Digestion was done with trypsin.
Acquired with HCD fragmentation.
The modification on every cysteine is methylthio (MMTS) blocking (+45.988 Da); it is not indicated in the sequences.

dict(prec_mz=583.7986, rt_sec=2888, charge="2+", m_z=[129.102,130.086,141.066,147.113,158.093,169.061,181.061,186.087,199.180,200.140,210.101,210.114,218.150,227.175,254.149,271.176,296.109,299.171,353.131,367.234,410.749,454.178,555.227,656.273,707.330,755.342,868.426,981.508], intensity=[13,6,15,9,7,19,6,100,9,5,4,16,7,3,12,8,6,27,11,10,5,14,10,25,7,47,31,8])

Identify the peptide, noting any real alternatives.
ANIIVTTTGCK
Probability correct: 99%

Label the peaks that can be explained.
147.113 = y1+ | 296.109 = y2+ | 353.131 = y3+ | 454.178 = y4+ | 555.227 = y5+ | 656.273 = y6+ | 755.342 = y7+ | 868.426 = y8+ | 981.508 = y9+ | 186.087 = b2+ | 299.171 = b3+ | 129.102 = y1-H2O+ | 130.086 = y1-NH3+ | 169.061 = b2-NH3+ | 158.093 = a2+ | 271.176 = a3+ | 199.180 = int(II-CO) | 227.175 = int(II)